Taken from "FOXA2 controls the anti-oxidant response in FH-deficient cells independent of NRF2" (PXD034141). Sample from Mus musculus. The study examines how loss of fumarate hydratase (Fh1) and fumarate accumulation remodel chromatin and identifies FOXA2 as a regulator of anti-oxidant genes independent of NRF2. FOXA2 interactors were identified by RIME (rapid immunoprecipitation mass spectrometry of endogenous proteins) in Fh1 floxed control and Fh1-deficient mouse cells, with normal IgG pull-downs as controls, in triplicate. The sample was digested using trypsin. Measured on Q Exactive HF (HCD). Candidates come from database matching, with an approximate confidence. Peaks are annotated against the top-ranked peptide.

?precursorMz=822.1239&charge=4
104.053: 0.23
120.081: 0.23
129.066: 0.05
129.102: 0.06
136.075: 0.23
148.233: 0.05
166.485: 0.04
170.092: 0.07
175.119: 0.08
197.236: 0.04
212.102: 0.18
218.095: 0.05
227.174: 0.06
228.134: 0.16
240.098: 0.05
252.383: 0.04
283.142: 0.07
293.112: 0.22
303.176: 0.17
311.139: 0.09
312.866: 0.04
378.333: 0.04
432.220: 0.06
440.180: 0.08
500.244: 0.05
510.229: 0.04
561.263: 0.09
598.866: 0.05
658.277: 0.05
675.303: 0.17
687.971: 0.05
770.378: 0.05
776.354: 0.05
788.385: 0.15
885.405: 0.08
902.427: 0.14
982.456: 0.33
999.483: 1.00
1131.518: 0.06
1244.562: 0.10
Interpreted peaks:
175.119: y1 +R
303.176: y2 +Q
432.220: y3 +E
561.263: y4 +E
675.303: y5 +N
788.385: y6 +L
902.427: y7 +N
999.483: y8 +P
500.244: y8++
1244.562: y10 +NM
658.277: y5-NH3
770.378: y6-H2O
885.405: y7-NH3
982.456: y8-NH3
212.102: internal PN
227.174: internal IL
228.134: internal LN
283.142: internal FY-CO
293.112: internal YE
311.139: internal FY
440.180: internal FYE
104.053: imm(M)
120.081: imm(F)
136.075: imm(Y)
Proposed peptide: ADN(+0.98)NFNKEQQN(+0.98)AFYEILNMPNLNEEQR (0.10) / ADNN(+0.98)FNKEQQN(+0.98)AFYEILNMPNLNEEQR (0.10) / ADNNFN(+0.98)KEQQN(+0.98)AFYEILNMPNLNEEQR (0.10) / ADN(+0.98)N(+0.98)FNKEQQNAFYEILNMPNLNEEQR (0.05)
These differ only in where the modification sits.